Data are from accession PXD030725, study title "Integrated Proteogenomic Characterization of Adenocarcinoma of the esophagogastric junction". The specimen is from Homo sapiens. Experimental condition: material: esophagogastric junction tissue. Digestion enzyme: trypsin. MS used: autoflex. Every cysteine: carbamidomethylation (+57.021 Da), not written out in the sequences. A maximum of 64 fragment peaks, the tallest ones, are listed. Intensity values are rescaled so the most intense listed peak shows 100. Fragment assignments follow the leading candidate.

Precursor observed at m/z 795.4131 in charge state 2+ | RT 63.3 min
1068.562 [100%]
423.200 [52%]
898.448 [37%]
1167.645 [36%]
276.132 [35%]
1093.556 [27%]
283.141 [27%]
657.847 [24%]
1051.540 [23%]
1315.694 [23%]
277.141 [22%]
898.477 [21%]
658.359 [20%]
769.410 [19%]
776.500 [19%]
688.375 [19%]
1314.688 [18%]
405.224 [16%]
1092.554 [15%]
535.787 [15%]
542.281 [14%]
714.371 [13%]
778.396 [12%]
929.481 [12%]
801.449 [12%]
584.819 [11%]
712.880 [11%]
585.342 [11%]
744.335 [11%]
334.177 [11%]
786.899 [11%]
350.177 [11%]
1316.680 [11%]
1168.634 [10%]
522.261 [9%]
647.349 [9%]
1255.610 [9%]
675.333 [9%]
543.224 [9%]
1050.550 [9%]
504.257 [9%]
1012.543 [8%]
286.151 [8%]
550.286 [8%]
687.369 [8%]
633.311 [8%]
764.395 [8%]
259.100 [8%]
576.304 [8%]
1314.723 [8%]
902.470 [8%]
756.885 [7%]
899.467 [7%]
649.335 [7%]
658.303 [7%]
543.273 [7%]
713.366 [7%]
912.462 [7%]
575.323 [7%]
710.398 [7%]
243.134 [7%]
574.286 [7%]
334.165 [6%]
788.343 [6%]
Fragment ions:
y3 405.224
y4 542.281
y6 769.410
y7 898.448
y9 1068.562
y11 1314.688
y11^2+ 657.847
b2 276.132
b3 423.200
b4 522.261
y9-H2O 1050.550
y9-NH3 1051.540
y11-NH3^2+ 649.335
y12-H2O^2+ 712.880
y12-NH3^2+ 713.366
b4-H2O 504.257
b6-NH3 675.333
prec-NH3^2+ 786.899
internal IE 243.134
y11 M+1 1315.694
Ranked matches:
1. FQFVGIENIHVMR (99%)
Molecular formula: C73H112N20O18S | Monoisotopic mass: 1588.8184 Da | Intensity explained: 46% | Bond coverage: 7 of 12 | Protein's organism: Homo sapiens